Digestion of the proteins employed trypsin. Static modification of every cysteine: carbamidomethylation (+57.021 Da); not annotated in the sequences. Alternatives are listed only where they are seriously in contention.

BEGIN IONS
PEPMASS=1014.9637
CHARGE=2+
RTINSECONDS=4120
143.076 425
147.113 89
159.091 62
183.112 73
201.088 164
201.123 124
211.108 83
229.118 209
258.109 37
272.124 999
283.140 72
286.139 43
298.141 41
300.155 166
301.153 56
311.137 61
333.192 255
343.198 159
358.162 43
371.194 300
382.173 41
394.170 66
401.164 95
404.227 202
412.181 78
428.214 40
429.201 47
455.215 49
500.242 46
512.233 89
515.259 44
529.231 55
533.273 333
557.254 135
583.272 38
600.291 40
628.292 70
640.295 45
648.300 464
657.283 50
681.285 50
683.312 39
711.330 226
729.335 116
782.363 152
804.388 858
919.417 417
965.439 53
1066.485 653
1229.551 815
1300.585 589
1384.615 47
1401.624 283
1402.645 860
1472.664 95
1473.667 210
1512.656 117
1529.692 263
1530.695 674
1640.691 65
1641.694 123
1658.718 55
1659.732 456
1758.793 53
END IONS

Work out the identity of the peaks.
y1 = 147.113, Imm-W = 159.091, AE internal = 201.088, EV-CO internal = 201.123, EV-H2O internal = 211.108, EV internal = 229.118, EGA internal = 258.109, b3 = 272.124, VEG internal = 286.139, AEV internal = 300.155, GATA internal = 301.153, YF internal = 311.137, y2 = 333.192, a4 = 343.198, EVE internal = 358.162, b4 = 371.194, AYF internal = 382.173, GVDE internal = 401.164, y3 = 404.227, AEVE internal = 429.201, b5 = 500.242, y4-H2O = 515.259, y4 = 533.273, b6 = 557.254, b7 = 628.292, y5 = 648.300, b8-H2O = 711.330, b8 = 729.335, b9-H2O = 782.363, y7 = 804.388, y8 = 919.417, y9 = 1066.485, y10 = 1229.551, y11 = 1300.585, y12-NH3 = 1384.615, y12 = 1401.624, y13 = 1472.664, y14-NH3 = 1512.656, y14 = 1529.692, y15-NH3 = 1641.694, y15 = 1658.718

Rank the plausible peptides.
AAEVEGATAYFDGVDEAWK 0.99